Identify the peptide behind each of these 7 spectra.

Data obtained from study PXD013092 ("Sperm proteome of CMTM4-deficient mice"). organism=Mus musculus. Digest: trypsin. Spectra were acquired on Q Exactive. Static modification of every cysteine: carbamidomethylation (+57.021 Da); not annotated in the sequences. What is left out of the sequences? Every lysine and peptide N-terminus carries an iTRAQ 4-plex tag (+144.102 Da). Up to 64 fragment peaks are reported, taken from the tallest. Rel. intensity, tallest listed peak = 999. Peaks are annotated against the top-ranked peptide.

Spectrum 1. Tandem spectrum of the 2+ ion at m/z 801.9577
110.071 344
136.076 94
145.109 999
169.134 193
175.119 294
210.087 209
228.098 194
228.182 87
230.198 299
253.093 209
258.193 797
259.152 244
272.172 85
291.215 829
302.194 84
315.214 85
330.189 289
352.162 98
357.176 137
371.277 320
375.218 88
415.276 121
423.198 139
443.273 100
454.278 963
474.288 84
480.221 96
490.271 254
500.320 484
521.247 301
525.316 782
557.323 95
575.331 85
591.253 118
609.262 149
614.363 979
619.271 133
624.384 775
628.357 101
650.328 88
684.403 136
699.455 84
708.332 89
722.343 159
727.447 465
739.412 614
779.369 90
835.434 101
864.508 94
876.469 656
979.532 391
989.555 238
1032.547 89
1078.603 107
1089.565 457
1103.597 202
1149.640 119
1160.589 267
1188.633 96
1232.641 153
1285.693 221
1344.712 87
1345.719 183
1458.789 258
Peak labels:
mz,ion
145.109,intact tag
614.363,b4
454.278,y2
291.215,y1
258.193,b1
525.316,y3
624.384,y4
876.469,y6
739.412,y5
500.320,b3
727.447,b5
979.532,b7
110.071,Imm-H
371.277,b2
230.198,a1
490.271,b7++
989.555,y7
253.093,int HD
1103.597,y8
1345.719,y10
1232.641,y9
423.198,int HDVA
357.176,int IEN
1149.640,b9
1078.603,b8
352.162,int HDV
480.221,int NLHD
864.508,b6
136.076,Imm-Y
699.455,a5
Candidate: IIENLHDVAYK, secure, 99%

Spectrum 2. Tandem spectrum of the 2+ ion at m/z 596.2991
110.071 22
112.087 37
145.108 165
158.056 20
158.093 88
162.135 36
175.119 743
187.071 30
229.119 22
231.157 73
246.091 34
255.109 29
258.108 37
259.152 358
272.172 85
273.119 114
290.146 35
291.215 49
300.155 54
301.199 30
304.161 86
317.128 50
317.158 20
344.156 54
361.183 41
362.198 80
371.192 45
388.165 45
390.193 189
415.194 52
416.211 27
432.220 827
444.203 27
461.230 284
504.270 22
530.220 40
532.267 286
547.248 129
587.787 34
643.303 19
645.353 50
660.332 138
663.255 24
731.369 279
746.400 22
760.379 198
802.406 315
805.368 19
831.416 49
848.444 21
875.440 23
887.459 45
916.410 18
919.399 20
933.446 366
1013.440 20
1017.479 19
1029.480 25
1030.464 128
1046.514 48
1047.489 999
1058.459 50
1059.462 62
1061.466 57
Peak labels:
mz,ion
432.220,y4
175.119,y1
933.446,y9
259.152,b1
802.406,y8
532.267,b4
461.230,b3
731.369,y7
760.379,b6
390.193,b2
145.108,intact tag
660.332,y6
547.248,y5
273.119,y2-NH3
158.093,y1-NH3
362.198,a2
231.157,a1
300.155,int ALD
344.156,y3-NH3
415.194,y4-NH3
645.353,b5
831.416,b7
371.192,int AALD
361.183,y3
530.220,y5-NH3
112.087,Imm-R-NH3
258.108,int DAA
290.146,y2
587.787,parent-NH3++
187.071,int DA
444.203,b3-NH3
504.270,a4
229.119,int LD
1017.479,b9
643.303,y6-NH3
Candidate: NMAALDAADR, secure, 99%

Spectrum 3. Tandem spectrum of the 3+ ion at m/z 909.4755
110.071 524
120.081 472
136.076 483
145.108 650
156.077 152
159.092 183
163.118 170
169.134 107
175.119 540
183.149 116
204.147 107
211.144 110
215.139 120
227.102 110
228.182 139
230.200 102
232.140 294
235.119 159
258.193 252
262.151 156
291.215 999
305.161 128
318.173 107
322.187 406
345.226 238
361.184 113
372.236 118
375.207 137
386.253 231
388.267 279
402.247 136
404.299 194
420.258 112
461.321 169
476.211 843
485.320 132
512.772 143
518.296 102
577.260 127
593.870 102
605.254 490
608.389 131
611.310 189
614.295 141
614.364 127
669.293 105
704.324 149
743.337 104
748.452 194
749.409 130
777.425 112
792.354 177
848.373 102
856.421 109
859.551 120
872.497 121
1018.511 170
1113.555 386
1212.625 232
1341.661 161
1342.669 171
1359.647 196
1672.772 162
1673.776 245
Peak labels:
mz,ion
291.215,y1
145.108,intact tag
110.071,Imm-H
120.081,Imm-F
1113.555,y19-H2O++
258.193,b1
386.253,b2
748.452,y6-CH4SO
404.299,y2
611.310,b10-H2O++
461.321,y3
512.772,b7++
375.207,b5++
608.389,y4
749.409,b5
230.200,a1
Candidate: LQPHEFQGGTFTISNLGM(ox)FGIK, probable, 90%

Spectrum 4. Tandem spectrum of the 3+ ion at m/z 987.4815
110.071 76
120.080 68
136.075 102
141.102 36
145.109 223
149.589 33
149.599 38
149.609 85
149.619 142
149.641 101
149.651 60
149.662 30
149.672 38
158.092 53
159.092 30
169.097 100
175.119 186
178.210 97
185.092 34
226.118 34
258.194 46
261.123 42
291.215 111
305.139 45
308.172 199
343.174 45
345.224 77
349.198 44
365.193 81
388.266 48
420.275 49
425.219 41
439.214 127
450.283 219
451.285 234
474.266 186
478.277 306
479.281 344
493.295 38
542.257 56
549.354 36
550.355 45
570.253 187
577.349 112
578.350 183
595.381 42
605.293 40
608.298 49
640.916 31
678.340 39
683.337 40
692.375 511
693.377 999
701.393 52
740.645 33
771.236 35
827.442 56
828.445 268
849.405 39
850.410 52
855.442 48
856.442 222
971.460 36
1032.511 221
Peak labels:
mz,ion
145.109,intact tag
1032.511,y20++
308.172,b1
570.253,b3
474.266,y4
175.119,y1
439.214,b2
136.075,Imm-Y
345.224,y3
542.257,a3
158.092,y1-NH3
683.337,b4
849.405,y7
226.118,int AGP
Candidate: YMMIVDPAISSAGPAGSYRPYDEGLR, probable, 90%

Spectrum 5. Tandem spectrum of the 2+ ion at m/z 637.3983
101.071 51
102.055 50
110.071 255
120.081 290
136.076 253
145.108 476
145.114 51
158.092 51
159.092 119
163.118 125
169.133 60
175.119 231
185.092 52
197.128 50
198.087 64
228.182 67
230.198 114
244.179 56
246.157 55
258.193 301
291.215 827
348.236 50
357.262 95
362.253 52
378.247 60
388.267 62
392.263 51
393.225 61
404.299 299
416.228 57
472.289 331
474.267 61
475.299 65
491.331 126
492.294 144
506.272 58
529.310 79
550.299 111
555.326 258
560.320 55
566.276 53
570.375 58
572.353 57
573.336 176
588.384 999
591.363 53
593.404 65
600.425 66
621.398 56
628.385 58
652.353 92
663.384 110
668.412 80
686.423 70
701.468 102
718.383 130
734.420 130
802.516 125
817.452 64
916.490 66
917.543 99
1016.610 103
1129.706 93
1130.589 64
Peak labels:
mz,ion
588.384,y4
291.215,y1
145.108,intact tag
472.289,b3
258.193,b1
404.299,y2
555.326,b4-H2O
573.336,b4
491.331,y3
802.516,y6
230.198,a1
1016.610,y8
701.468,y5
917.543,y7
357.262,b2
668.412,b5-H2O
686.423,b5
570.375,y4-H2O
185.092,int PS
Candidate: LVDTLPSIK, secure, 99%

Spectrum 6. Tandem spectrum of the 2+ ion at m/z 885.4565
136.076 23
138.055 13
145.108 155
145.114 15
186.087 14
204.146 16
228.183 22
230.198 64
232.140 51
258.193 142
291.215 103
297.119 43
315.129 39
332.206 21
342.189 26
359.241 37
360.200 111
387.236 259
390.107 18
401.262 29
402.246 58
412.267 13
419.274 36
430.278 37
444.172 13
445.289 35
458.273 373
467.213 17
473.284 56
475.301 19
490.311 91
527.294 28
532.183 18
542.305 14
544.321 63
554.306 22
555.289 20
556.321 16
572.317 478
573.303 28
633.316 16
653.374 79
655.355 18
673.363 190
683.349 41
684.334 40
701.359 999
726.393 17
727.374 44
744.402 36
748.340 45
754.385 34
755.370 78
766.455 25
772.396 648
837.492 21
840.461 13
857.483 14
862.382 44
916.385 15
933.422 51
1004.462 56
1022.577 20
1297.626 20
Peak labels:
mz,ion
145.108,intact tag
360.200,b2
291.215,y1
490.311,y3
653.374,y4
402.246,y2-NH3
473.284,b3
1004.462,b8
933.422,b7
232.140,b1
748.340,b5
862.382,b6
419.274,y2
445.289,a3
401.262,y2-H2O
342.189,b2-H2O
766.455,y5
136.076,Imm-Y
332.206,a2
837.492,y6
1297.626,y10
1022.577,y8
633.316,b4
204.146,a1
916.385,b7-NH3
Candidate: SQICDNAALYAQK, secure, 99%

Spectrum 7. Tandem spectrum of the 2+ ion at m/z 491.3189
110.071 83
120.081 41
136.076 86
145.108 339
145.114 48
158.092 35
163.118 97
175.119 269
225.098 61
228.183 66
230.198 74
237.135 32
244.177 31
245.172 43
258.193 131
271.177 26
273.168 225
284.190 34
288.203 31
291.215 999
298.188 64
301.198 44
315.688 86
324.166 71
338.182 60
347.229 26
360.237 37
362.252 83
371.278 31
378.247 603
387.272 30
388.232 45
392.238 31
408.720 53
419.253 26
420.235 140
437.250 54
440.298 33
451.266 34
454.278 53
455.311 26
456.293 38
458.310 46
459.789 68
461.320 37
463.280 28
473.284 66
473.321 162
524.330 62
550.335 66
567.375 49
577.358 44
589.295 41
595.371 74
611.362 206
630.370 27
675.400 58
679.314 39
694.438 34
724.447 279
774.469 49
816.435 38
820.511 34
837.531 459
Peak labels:
mz,ion
145.108,intact tag
724.447,y6
175.119,y1
611.362,y5
258.193,b1
110.071,Imm-H
230.198,a1
595.371,b4
324.166,int SHV
298.188,b4++
524.330,y4
338.182,int ISH
437.250,int ISHV
567.375,a4
458.310,b3
577.358,b4-H2O
158.092,y1-NH3
694.438,b5
440.298,b3-H2O
371.278,b2
288.203,y2
387.272,y3
271.177,y2-NH3
Candidate: LISHVIR, secure, 99%